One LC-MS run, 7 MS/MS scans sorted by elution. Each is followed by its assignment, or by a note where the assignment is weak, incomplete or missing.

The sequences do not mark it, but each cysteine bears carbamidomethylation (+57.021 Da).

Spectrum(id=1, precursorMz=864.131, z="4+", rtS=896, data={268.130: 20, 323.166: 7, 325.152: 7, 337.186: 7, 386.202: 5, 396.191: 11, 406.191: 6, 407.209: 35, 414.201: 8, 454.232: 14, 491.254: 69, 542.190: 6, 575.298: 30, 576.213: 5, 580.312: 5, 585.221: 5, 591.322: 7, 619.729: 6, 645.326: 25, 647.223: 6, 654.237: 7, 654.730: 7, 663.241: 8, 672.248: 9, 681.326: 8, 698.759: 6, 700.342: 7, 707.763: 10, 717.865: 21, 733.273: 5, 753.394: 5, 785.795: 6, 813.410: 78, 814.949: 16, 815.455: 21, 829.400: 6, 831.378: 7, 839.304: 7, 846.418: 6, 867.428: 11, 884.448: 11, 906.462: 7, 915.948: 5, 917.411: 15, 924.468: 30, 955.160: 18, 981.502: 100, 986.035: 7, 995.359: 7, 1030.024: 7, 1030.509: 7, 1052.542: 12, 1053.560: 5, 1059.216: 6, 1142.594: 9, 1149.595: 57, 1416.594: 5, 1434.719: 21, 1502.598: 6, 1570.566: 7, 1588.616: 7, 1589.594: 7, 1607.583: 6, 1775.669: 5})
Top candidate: DGGSSSSSSSSSSSSSASSPASSAPSTPAPAPAPAASGDK (prob. 0.90)
Calculated mass: 3452.4935 Da
From protein: Regulatory protein, FmdB family (MXAN_3699, Q1D637)
Peak labels: 323.166: y7^2 | 337.186: PAPA internal | 406.191: y4 | 407.209: y9^2 | 414.201: PASSA internal | 454.232: PSTPA internal | 491.254: y11^2 | 575.298: y13^2 | 645.326: y7 | 647.223: b8-18 | 717.865: y16^2 | 753.394: y17^2 | 813.410: y9 | 839.304: b10 | 867.428: y10-17 | 884.448: y10 | 915.948: y21-17^2 | 924.468: y21^2 | 981.502: y11 | 995.359: b12-18 | 1052.542: y12 | 1149.595: y13 | 1434.719: y16

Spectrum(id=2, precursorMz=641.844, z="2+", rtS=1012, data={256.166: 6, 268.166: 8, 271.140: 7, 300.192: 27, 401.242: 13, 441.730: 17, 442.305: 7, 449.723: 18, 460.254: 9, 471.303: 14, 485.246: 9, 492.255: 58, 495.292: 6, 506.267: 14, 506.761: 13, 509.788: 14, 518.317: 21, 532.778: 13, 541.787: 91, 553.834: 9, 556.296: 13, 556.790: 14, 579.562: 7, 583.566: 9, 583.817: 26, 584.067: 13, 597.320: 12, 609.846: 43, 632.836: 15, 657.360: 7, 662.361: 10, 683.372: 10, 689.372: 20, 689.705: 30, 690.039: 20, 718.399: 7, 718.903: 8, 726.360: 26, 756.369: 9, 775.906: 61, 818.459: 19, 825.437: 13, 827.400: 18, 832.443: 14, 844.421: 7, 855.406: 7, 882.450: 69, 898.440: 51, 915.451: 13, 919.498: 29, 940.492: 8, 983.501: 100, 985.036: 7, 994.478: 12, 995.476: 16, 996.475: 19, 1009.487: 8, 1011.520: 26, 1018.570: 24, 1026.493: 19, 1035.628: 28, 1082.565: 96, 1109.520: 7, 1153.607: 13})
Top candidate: TVVTGVEM(ox)FRK (prob. 0.99)
Calculated mass: 1281.6751 Da
Peak labels: 300.192: b3 | 401.242: b4 | 441.730: y7^2 | 460.254: y8-64^2 | 492.255: y8^2 | 509.788: y9-64^2 | 532.778: y9-18^2 | 541.787: y9^2 | 597.320: y4 | 609.846: parent-64^2 | 632.836: parent-18^2 | 662.361: y5-64 | 726.360: y5 | 818.459: y7-64 | 825.437: y6 | 882.450: y7 | 919.498: y8-64 | 983.501: y8 | 1018.570: y9-64 | 1082.565: y9

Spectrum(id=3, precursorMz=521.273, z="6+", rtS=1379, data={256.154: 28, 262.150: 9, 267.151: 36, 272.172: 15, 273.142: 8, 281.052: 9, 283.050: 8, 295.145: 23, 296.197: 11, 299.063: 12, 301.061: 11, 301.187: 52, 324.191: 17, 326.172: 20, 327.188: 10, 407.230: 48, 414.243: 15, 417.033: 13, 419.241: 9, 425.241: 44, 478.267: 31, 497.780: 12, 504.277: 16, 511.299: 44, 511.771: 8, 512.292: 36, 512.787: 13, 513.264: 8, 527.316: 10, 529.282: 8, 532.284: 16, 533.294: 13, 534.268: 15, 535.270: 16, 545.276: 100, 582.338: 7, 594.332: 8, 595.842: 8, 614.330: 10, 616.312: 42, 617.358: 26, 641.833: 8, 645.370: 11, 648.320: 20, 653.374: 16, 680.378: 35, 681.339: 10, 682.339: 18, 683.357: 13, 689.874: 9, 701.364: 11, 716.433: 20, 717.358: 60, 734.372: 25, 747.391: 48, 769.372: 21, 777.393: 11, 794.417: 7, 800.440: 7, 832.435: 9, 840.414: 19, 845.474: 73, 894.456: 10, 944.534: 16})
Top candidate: GQGPETTIVHHAAPAPVAASVGVEYTAPAAPR (prob. 0.60) or something else (prob. 0.40)
Peak labels: 256.154: y5^2 | 272.172: y2 | 414.243: y4 | 511.299: y5 | 511.771: y31^6 | 582.338: y6 | 734.372: b15^2 | 747.391: y23^3 | 832.435: b17^2 | 894.456: b19-18^2

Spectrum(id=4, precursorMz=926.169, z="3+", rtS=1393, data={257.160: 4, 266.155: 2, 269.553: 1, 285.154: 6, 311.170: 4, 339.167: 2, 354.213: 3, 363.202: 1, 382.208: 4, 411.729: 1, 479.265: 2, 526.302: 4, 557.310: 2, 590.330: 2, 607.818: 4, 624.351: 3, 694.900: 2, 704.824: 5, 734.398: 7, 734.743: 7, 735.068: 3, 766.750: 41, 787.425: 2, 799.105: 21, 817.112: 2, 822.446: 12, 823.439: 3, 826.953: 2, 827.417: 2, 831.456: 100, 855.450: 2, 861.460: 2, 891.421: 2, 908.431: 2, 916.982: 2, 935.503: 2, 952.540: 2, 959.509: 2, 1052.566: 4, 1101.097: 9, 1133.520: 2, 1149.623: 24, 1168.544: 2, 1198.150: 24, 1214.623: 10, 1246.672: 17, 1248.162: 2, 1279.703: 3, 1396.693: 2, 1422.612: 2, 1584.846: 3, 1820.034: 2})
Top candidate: AAAAPPPPPAPAVQVQVPASHPTPPPSAR (prob. 0.90)
Calculated mass: 2775.4820 Da
From protein: Type II/IV secretion system ATPase, TadA family (MXAN_0759, Q1DE98)
Peak labels: 257.160: a4 | 285.154: b4 | 311.170: AAAP internal | 354.213: a5 | 363.202: y7^2 | 382.208: b5 | 411.729: y8^2 | 479.265: b6 | 557.310: PPPPPA internal | 607.818: y12^2 | 624.351: y6 | 822.446: y8 | 823.439: b10-18 | 959.509: y9 | 1052.566: y21^2 | 1101.097: y22^2 | 1149.623: y23^2 | 1198.150: y24^2 | 1214.623: y12 | 1246.672: y25^2

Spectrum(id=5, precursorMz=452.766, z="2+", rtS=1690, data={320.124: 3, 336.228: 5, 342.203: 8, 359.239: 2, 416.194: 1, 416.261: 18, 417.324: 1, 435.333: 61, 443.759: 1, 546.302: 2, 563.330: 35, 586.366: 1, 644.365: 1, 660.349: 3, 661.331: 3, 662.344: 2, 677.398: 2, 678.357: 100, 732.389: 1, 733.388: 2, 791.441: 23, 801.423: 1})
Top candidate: LLDFGIAR (prob. 0.98)
Calculated mass: 903.5178 Da
Peak labels: 320.124: DFG internal | 342.203: b3 | 359.239: y3 | 416.261: y4 | 443.759: parent-18^2 | 563.330: y5 | 660.349: y6-18 | 661.331: y6-17 | 678.357: y6 | 791.441: y7

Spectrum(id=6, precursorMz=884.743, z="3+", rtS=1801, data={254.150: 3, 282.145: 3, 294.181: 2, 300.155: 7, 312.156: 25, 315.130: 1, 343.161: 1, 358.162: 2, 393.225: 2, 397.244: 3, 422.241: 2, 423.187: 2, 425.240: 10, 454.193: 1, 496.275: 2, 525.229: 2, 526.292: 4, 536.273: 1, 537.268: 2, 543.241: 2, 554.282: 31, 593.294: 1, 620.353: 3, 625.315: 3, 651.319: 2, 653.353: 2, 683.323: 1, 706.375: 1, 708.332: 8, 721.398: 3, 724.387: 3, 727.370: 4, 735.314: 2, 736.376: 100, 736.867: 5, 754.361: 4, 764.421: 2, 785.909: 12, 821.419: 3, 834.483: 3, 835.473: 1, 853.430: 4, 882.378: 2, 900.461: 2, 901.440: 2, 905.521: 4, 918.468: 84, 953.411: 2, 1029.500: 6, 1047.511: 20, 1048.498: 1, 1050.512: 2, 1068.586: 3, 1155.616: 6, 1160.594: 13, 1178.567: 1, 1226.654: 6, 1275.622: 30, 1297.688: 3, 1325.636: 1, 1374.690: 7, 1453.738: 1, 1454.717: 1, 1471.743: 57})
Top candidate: AGVDAIHPGYGFLSENAAFAEACER (prob. 0.60) or something else (prob. 0.40)
Peak labels: 343.161: b4 | 593.294: b12^2 | 735.314: y6 | 882.378: y7 | 953.411: y8 | 1050.512: b21-18^2
Further peaks fit a co-eluting peptide: EVDQAASYALTGAVFAR (2+), giving 393.225: y3 | 543.241: b5 | 620.353: y6 | 721.398: y7 | 834.483: y8 | 905.521: y9 | 1048.498: b10 | 1068.586: y10 | 1155.616: y11 | 1226.654: y12 | 1297.688: y13

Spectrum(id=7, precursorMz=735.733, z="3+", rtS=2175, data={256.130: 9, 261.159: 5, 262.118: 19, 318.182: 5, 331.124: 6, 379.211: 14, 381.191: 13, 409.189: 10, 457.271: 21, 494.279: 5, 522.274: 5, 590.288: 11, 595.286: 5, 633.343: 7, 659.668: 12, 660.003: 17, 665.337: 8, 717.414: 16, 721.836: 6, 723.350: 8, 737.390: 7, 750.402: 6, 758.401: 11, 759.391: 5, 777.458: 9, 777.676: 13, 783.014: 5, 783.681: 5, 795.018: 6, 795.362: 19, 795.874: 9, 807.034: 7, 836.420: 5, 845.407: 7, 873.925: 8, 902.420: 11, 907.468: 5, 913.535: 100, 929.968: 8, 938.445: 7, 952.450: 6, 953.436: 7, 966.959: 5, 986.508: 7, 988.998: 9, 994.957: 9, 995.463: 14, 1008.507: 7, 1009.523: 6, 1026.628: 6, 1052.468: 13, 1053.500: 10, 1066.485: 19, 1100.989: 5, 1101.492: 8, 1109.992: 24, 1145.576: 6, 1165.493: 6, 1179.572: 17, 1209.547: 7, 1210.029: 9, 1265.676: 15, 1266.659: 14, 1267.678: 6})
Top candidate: LIM(ox)QYASENLIPVTLELGGK (prob. 0.90)
Calculated mass: 2204.1763 Da
From protein: Aldehyde dehydrogenase family protein (MXAN_5040, Q1D2C8)
Peak labels: 261.159: y3 | 331.124: SEN internal | 457.271: y9^2 | 665.337: b5 | 717.414: y7 | 913.535: y9 | 952.450: b8 | 1026.628: y10 | 1066.485: b9 | 1179.572: b10
Further peaks fit a co-eluting peptide: GFGFIAQDDGGADVFCHHTAIQTDGFR (4+), giving 262.118: b3 | 379.211: y3 | 409.189: b4 | 522.274: b5 | 595.286: y5 | 907.468: y8 | 1008.507: y9 | 1145.576: y10

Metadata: The biological source of the sample is Myxococcus xanthus DK 1622. Experimental condition: strain: DK1622 background; material: cells. The protein sample was treated with trypsin for digestion. Spectra were recorded on Orbitrap Exploris 480 using HCD fragmentation.